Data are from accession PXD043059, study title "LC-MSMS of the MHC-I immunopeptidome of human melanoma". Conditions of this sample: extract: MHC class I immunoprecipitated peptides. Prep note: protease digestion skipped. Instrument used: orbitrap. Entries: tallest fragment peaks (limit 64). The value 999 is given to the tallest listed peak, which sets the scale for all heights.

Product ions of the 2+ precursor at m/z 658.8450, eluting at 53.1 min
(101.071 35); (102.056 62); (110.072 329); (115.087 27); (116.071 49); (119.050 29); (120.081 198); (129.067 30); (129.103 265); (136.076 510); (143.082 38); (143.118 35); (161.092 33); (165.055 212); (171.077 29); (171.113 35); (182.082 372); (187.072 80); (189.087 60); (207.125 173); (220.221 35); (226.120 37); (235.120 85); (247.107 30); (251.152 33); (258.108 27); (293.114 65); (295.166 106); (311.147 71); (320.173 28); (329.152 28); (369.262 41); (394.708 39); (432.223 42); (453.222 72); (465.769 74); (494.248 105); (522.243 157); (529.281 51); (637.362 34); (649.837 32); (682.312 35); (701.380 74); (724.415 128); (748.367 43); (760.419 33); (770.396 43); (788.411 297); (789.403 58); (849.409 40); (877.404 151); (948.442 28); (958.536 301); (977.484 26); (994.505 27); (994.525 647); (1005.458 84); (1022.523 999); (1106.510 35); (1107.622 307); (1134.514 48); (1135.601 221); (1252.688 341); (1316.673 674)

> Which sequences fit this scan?
AVRGGLM[Oxidation]SPHLY 0.99

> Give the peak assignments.
1022.523  b10
1316.673  precursor
994.525  a10
136.076  immonium Y
182.082  y1
110.072  immonium H
788.411  b8
1135.601  b11
724.415  b8-CH4SO
295.166  y2
701.380  b7
529.281  y4
770.396  b8-H2O
432.223  y3
394.708  b8++
143.118  a2
171.113  b2
760.419  a8
649.837  precursor-H2O++

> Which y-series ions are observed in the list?
y1, y2, y3 and y4.

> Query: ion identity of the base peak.
m/z: 1022.523 | Ion: b10 | Description: the first 10 residues (AVRGGLMSPH), charge 1+